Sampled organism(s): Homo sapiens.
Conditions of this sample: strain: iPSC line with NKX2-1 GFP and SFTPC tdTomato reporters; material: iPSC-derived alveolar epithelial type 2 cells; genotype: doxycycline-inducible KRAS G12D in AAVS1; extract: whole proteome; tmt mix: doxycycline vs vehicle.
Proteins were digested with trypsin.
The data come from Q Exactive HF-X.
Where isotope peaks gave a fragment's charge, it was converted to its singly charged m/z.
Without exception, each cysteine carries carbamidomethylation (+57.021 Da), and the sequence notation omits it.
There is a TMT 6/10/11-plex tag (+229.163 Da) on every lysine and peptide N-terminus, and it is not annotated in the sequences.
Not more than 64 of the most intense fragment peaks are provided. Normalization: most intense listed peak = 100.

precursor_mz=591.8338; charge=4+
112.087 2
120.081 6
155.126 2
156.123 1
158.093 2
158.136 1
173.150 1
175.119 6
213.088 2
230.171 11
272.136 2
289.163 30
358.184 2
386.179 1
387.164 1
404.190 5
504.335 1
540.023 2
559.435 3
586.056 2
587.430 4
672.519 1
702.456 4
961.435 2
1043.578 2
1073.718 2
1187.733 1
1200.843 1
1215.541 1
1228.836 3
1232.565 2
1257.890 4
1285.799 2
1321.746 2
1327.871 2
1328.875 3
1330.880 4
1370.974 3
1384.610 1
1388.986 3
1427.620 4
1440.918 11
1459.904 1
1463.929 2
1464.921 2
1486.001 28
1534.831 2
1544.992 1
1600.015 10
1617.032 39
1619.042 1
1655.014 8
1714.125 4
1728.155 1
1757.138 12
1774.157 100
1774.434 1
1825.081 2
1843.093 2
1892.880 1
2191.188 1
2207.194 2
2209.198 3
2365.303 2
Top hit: KDEPDAFKELGTGNR, 90%
Chemical formula: C95[13C]12H173N24[15N]3O32
Calculated monoisotopic mass: 2363.3054 Da
Explained intensity: 20%
Cleavages seen: 5 of 14
Protein's organism: Homo sapiens
Observed mass: 2363.306 Da
Order not shown by the fragments: E3-D5, A6-G13
Annotated peaks: 112.087 immonium R-17 | 120.081 immonium F | 158.093 y1-17 | 175.119 y1 | 230.171 intact tag | 272.136 y2-17 | 289.163 y2 | 559.435 a1 | 587.430 b1 | 702.456 b2 | 1043.578 b5 | 1321.746 y10